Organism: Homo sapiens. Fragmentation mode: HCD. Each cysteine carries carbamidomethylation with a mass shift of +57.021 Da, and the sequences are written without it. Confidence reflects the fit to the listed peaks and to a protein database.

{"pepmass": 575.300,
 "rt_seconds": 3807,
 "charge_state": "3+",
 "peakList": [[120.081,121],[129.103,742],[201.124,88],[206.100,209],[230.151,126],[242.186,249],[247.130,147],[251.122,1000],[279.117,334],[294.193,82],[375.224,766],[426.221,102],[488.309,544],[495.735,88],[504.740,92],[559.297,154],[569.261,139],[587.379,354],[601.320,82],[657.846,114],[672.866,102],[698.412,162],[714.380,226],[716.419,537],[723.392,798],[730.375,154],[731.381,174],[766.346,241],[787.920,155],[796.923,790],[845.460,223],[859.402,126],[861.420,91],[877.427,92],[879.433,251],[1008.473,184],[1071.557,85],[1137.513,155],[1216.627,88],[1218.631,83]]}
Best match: MFTKEELEEVIKDI - 0.99
Mods: none
Intensity explained: 80%
Bond coverage: 11 of 13
Protein match: Proteasome subunit alpha type-5 (PSMA5, P28066)
Position in protein: 228-241
Explained peaks:
immonium F	120.081
internal TK	230.151
internal IK	242.186
y_2	247.130
a_2	251.122
b_2	279.117
y_5 2+	294.193
y_3	375.224
y_4	488.309
b_8-H2O 2+	495.735
b_8 2+	504.740
b_9 2+	569.261
y_5	587.379
y_11 2+	672.866
y_6-H2O	698.412
y_12-H2O 2+	714.380
y_6	716.419
y_12 2+	723.392
b_12-H2O 2+	730.375
b_6	766.346
y_13-H2O 2+	787.920
y_13 2+	796.923
y_7	845.460
b_7-H2O	861.420
b_7	879.433
b_8	1008.473
b_9	1137.513
y_10	1216.627